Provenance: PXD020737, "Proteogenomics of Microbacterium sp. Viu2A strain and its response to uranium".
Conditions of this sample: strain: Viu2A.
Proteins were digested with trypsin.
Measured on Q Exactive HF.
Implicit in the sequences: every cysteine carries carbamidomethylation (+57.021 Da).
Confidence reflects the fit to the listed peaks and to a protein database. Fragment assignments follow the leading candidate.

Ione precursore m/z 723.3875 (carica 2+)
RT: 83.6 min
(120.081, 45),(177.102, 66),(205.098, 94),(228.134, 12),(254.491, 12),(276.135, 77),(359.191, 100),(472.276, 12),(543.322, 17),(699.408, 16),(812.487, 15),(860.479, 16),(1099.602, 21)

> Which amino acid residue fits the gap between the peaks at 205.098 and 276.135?
Subtraction gives 71.037, which matches the residue mass of alanine (A) (71.037).

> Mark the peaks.
y3 at 359.191, y4 at 472.276, y5 at 543.322, y7 at 699.408, y8 at 812.487, y11 at 1099.602, b2 at 205.098, b3 at 276.135, a2 at 177.102, int. GVA at 228.134, imm(F) at 120.081

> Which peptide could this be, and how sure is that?
GFAADATIGVALPDK (almost certain)